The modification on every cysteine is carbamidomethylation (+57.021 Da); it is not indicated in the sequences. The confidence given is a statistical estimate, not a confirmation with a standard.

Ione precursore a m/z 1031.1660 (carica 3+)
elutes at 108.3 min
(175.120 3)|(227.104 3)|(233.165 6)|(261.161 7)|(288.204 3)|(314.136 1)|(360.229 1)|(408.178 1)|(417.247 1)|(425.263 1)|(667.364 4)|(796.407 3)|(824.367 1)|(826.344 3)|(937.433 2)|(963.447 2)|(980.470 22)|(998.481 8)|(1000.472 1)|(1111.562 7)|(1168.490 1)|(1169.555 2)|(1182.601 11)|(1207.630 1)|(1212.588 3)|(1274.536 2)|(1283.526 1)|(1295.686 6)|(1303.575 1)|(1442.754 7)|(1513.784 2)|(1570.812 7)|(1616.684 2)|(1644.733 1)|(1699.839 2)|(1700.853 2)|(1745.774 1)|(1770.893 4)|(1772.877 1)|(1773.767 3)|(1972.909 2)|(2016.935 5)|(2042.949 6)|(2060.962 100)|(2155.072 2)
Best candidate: IFVEGFEDPESAAEGAFLALW[Oxidation]ENQHLR
P(correct): 90%
Other candidates: -
Modified residues: oxidation on W21; Chemical formula: C141H203N35O44; Monoisotopic mass: 3090.4723 Da; Precursor error: +1.2 ppm; Intensity explained: 45%; Bond coverage: 17 of 26; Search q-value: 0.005; Source protein: Cytosol aminopeptidase (g.22067, A0A1B6F8M8); Observed mass: 3090.476 Da; Order taken from the database: I1-F2, E4-D8, P9-A12, N23-Q24
Labelled peaks: [(980.470, "y7-H2O+"), (1182.601, "y9+"), (998.481, "y7+"), (1442.754, "y11+"), (1111.562, "y8+"), (261.161, "b2+"), (1570.812, "y13+"), (233.165, "a2+"), (1295.686, "y10+"), (1770.893, "y15+"), (667.364, "y5+"), (175.120, "y1+"), (288.204, "y2+"), (796.407, "y6+"), (227.104, "PE internal"), (1700.853, "y14+ M+1"), (1513.784, "y12+"), (937.433, "b8+"), (1699.839, "y14+"), (2155.072, "y19+"), (1303.575, "b12-H2O+"), (425.263, "y3+"), (314.136, "PES internal"), (360.229, "b3+")]

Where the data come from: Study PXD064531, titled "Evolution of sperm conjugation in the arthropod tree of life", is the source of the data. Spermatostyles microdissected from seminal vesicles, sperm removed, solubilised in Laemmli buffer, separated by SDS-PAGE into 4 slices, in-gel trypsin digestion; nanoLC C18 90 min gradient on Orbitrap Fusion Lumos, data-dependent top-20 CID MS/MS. The peptides result from digestion with trypsin. Run on Orbitrap Fusion Lumos.